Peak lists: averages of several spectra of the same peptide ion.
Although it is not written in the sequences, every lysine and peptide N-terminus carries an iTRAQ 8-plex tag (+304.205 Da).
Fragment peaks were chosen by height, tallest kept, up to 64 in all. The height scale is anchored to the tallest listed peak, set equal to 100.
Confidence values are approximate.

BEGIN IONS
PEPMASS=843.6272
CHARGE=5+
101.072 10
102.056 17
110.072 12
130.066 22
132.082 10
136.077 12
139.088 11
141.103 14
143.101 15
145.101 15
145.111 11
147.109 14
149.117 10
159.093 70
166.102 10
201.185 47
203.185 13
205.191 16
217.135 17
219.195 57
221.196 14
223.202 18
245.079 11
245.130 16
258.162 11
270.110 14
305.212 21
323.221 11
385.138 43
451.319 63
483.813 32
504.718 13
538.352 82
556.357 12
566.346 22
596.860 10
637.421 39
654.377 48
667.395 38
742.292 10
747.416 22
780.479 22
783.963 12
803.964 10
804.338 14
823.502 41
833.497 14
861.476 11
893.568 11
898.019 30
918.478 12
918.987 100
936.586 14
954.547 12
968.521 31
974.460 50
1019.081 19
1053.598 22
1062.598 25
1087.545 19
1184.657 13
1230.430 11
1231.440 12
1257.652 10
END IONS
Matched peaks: {"y1": 451.319, "y2": 538.352, "y3": 637.421, "y4": 823.502, "y5": 936.586, "b3++": 483.813, "b5++": 596.860, "b6++": 654.377, "b7++": 747.416, "b8++": 803.964, "b9++": 861.476, "b10++": 918.987, "b11++": 968.521, "internal PGD": 270.110, "internal PGDD": 385.138, "imm Q": 101.072, "imm E": 102.056, "imm W": 159.093, "tag ion": 305.212}
Proposed peptide: TKQPEDWLDDVPGDDIEDEDDEIIWVSK (0.90)
PTMs: only the fixed ones; Intensity explained: 46%; Source protein: Dual-action ribosomal maturation protein DarP (darP, P0A8X0); Protein positions: 2-29; Protein's organism: Escherichia coli; Residues whose order the peaks leave open: T1-Q3, P4-E5, P12-I23

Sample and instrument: This one is from Escherichia coli. Fragmentation type: HCD.